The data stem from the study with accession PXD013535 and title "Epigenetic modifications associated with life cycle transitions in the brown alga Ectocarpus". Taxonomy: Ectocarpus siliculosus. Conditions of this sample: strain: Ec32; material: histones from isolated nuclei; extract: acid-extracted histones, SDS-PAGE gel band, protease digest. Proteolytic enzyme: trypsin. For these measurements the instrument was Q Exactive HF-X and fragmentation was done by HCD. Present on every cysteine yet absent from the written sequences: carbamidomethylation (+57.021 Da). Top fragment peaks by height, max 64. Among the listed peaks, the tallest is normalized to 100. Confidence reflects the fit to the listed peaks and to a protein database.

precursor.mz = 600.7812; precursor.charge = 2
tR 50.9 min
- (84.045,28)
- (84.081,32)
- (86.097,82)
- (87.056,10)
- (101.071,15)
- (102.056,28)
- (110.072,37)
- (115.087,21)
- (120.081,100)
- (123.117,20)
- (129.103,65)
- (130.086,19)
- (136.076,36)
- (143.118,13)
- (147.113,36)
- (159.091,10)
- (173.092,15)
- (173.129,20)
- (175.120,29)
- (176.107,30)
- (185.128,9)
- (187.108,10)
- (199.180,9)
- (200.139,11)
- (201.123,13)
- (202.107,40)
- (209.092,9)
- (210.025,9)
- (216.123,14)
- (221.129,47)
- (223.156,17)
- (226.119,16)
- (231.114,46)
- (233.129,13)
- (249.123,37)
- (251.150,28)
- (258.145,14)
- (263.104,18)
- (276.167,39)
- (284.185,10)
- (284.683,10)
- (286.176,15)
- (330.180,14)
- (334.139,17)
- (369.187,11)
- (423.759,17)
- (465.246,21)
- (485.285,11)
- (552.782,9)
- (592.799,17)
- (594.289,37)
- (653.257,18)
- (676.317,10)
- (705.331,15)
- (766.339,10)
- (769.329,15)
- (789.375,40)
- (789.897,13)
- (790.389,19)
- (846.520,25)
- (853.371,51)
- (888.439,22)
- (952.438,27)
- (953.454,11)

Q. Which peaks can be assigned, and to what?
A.
175.120,y1
276.167,y2
653.257,y5
766.339,y6
853.371,y7
952.438,y8
249.123,b2
789.375,y7-CH4SO
888.439,y8-CH4SO
231.114,b2-H2O
330.180,b3-H2O
221.129,a2
86.097,immonium L/I
120.081,immonium F

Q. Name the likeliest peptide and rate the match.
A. FTVSLM[Oxidation]DDTR 0.99

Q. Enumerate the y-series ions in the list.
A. y1, y2, y5, y6, y7 and y8.

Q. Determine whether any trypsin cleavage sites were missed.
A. None were missed.

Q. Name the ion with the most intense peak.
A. The ion immonium F accounts for m/z 120.081: the immonium ion of phenylalanine.